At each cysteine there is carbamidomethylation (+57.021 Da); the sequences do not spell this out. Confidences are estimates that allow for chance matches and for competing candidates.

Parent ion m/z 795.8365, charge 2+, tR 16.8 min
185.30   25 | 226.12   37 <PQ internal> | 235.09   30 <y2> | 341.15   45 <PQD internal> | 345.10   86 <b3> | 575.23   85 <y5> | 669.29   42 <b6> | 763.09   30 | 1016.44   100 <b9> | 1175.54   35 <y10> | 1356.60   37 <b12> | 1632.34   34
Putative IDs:
* DNDAPRPYSPQDSE | fairly high
Modifications: none
Chemical formula: C65H95N19O28
Share of listed intensity explained: 85%
Bonds covered: 5 of 13
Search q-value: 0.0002
From protein: DEAD-box RNA helicase-like protein (CCNA_01546, A0A0H3C896)
Residues: 633-646
Protein's organism: Caulobacter vibrioides

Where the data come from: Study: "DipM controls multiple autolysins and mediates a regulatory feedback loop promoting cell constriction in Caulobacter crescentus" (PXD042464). Species sampled: Caulobacter vibrioides. Conditions of this sample: strain: NA1000 derivative; material: cells; extract: anti-FLAG co-immunoprecipitation after formaldehyde crosslinking. The sample was digested using trypsin. Acquisition: HCD on Q Exactive Plus.